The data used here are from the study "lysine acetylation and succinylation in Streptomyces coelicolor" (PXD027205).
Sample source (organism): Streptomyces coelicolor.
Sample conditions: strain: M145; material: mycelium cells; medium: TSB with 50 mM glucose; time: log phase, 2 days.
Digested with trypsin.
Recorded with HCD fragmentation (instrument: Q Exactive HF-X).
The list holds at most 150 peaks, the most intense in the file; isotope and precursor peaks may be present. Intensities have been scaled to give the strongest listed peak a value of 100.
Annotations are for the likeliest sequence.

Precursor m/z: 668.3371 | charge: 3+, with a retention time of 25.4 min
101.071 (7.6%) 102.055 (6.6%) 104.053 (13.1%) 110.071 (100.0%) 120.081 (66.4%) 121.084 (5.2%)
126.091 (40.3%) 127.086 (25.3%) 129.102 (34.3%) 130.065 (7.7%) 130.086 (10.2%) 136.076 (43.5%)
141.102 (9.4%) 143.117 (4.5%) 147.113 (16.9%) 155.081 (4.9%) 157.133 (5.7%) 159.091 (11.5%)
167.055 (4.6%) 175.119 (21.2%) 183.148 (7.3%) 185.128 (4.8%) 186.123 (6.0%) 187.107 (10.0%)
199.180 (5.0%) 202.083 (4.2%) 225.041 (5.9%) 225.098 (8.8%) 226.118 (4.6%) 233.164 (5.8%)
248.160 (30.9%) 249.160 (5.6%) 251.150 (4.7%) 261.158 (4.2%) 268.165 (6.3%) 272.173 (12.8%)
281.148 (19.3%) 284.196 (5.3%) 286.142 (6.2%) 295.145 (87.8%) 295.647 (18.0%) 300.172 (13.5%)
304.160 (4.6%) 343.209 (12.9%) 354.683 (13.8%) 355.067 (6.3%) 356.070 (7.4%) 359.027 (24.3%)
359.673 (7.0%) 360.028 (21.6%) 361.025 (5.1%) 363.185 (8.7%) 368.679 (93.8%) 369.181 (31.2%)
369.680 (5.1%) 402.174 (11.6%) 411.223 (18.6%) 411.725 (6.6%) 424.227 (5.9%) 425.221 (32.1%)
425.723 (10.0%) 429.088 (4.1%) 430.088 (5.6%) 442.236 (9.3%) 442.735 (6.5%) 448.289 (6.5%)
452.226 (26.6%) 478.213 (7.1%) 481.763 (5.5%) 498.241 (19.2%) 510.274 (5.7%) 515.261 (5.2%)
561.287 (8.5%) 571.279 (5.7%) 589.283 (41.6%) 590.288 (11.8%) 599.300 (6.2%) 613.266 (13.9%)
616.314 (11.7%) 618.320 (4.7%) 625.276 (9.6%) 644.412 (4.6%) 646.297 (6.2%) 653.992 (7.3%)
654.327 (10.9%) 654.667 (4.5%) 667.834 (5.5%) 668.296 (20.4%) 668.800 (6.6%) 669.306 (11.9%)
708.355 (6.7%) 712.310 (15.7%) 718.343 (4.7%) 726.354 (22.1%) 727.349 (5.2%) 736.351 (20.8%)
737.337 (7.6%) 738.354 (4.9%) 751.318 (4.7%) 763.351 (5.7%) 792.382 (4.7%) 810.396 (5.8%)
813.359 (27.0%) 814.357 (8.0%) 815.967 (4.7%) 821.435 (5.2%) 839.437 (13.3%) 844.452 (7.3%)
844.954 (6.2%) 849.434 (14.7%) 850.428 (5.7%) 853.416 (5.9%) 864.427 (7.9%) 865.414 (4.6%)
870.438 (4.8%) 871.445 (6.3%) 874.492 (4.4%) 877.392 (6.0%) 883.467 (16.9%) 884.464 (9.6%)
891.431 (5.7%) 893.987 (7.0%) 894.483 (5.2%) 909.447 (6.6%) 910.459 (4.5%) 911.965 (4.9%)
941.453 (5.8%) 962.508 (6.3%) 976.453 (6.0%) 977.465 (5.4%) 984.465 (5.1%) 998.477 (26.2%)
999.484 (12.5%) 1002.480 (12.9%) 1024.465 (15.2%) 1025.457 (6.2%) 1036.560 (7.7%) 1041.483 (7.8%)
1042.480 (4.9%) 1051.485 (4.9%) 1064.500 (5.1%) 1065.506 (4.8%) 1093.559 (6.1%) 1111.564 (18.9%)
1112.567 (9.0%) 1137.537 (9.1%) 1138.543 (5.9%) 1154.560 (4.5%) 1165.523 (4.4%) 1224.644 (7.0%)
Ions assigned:
  147.113 y1 +K
  248.160 y2 +T
  363.185 y3 +D
  478.213 y4 +D
  625.276 y5 +F
  712.310 y6 +S
  813.359 y7 +T
  984.465 y8 +K[Carbamyl]
  1041.483 y9 +G
  1154.560 y10 +I
  225.098 b2 +HS
  452.226 b4 +NL
  589.283 b5 +H
  295.145 b5 2+
  736.351 b6 +F
  368.679 b6 2+
  849.434 b7 +I
  425.221 b7 2+
  481.763 b8 2+ +I
  510.274 b9 2+ +G
  129.102 y1-H2O
  130.086 y1-NH3
  1024.465 y9-NH3
  1137.537 y10-NH3
  286.142 b5-H2O 2+
  718.343 b6-H2O
  359.673 b6-H2O 2+
  424.227 a4
  561.287 a5
  708.355 a6
  821.435 a7
  202.083 internal SN
  233.164 internal FI-CO
  251.150 internal LH
  261.158 internal FI
  284.196 internal IIG
  110.071 imm(H)
  120.081 imm(F)
  121.084 imm(F) isotope
  249.160 y2 isotope
  295.647 b5 2+ isotope
  369.181 b6 2+ isotope
  369.680 b6 2+ 2nd isotope
  425.723 b7 2+ isotope
  590.288 b5 isotope
  814.357 y7 isotope
  1042.480 y9 isotope
  1138.543 y10-NH3 isotope
Best candidate: HSNLHFIIGK[Carbamyl]TSFDDTK (fairly high)
Mass error: -0.7 ppm
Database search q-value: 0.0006
Organism: Streptomyces coelicolor
Measured neutral mass: 2001.989 Da
Order not fixed by the main ion series: H1-S2, N3-L4